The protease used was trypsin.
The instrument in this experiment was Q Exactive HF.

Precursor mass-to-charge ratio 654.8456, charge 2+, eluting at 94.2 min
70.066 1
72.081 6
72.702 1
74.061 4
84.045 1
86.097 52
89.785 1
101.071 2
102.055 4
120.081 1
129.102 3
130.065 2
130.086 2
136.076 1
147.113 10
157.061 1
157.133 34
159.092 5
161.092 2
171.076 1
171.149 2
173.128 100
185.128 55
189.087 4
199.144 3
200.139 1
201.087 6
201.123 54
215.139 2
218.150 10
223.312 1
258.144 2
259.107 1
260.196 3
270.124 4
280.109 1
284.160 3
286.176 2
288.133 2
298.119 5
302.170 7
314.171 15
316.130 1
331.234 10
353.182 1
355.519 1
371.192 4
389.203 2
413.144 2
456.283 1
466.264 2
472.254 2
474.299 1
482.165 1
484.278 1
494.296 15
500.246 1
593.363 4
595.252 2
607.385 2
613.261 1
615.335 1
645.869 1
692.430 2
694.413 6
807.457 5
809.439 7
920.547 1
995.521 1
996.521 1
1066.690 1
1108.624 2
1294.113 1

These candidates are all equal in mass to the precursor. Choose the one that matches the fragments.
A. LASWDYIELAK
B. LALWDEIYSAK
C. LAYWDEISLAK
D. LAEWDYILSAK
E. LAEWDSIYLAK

LAEWDSIYLAK, option E. Matches (b and y ions) = 4 for A, 3 for B, 4 for C, 8 for D and 11 for E.

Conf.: 99%
Annotation:
b2	185.128
y2-NH3	201.123
imm L/I	86.097
a2	157.133
b3	314.171
y4	494.296
y1	147.113
y2	218.150
y3	331.234
y7	809.439
int(AE)	201.087
y6	694.413
int(EW-H2O)	298.119
imm W	159.092
imm E	102.055
y1-H2O	129.102
a4	472.254
y1-NH3	130.086
int(EW-CO)	288.133
y5	607.385
a3	286.176
imm E-H2O	84.045
int(EW)	316.130
y8 isotope	996.521
y8	995.521
imm Y	136.076
b4	500.246
y2-H2O	200.139